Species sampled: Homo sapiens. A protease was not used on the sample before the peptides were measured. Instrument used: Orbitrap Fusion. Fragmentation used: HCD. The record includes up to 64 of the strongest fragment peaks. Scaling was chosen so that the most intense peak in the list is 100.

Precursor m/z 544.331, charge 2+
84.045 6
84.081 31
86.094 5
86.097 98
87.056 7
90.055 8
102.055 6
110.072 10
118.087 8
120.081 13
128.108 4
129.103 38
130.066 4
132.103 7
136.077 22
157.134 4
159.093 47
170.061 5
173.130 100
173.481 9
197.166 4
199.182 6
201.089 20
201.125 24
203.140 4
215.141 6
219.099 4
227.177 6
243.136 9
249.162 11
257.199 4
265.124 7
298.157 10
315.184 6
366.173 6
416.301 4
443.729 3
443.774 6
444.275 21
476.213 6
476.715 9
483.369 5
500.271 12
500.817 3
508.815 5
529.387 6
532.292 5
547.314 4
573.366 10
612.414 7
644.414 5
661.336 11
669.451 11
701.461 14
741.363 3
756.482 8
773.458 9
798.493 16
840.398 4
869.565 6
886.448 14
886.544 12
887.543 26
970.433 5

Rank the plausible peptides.
SLWKKLLEA (very strong)

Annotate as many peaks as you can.
imm(E-H2O) 84.045
imm(K-NH3) 84.081
imm(L/I) 86.097
y1 90.055
imm(E) 102.055
imm(W) 159.093
a2 173.130
int. LL-CO 199.182
y2-H2O 201.089
b2 201.125
int. LE-CO 215.141
y2 219.099
int. LL 227.177
int. LE 243.136
int. KK 257.199
int. WK 315.184
y7^2+ 444.275
int. KKLL 483.369
y8^2+ 500.817
y5 573.366
y6 701.461
b6 756.482
b7 869.565
y7 887.543